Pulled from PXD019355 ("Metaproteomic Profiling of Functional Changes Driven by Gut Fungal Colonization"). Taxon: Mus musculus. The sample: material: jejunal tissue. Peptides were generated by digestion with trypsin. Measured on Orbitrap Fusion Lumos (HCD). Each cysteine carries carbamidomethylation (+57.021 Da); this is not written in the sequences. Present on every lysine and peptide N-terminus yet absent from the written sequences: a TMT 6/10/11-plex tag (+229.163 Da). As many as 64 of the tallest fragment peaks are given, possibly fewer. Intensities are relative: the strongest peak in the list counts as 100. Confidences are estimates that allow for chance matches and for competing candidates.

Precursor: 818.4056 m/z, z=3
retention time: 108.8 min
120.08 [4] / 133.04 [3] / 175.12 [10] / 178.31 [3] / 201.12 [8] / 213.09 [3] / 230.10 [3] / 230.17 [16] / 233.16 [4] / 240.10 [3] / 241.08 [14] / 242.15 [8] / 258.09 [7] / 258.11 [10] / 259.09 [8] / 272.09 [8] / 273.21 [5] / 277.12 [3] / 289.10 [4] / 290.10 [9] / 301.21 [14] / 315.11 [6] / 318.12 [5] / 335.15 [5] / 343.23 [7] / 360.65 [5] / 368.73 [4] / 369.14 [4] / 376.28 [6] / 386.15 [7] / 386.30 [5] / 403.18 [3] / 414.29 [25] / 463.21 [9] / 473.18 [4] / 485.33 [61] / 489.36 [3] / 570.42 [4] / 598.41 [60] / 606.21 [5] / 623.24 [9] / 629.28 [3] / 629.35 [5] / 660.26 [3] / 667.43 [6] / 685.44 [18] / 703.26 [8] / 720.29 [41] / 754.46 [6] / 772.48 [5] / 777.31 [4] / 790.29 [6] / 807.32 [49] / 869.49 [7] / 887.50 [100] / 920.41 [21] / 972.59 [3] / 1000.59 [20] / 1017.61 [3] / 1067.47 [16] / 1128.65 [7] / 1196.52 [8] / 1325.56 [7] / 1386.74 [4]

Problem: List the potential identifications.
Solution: {"AIAISSDLQEEFISPCGACR": "99%"}

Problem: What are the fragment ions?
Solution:
  120.08 immonium F
  133.04 immonium C(cam)
  175.12 y1
  201.12 internal-IS
  230.10 internal-PC-CO
  230.17 intact tag
  240.10 internal-QE-H2O
  241.08 internal-EE-H2O
  242.15 internal-LQ
  258.09 internal-PC
  258.11 internal-QE
  259.09 internal-EE
  272.09 internal-SSD-H2O
  273.21 a1
  277.12 internal-EF
  289.10 internal-CGA
  290.10 internal-SSD
  301.21 b1
  315.11 internal-PCG
  318.12 y2-NH3
  335.15 y2
  360.65 y6^2
  386.15 internal-PCGA
  386.30 a2
  403.18 internal-ISSD
  414.29 b2
  463.21 y4
  485.33 b3
  570.42 a4
  598.41 b4
  606.21 y5-NH3
  623.24 y5
  667.43 b5-H2O
  685.44 b5
  703.26 y6-NH3
  720.29 y6
  754.46 b6-H2O
  772.48 b6
  790.29 y7-NH3
  807.32 y7
  869.49 b7-H2O
  887.50 b7
  920.41 y8
  972.59 a8
  1000.59 b8
  1067.47 y9
  1128.65 b9
  1196.52 y10
  1325.56 y11
  1386.74 b11

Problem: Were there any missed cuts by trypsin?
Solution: Count: 0.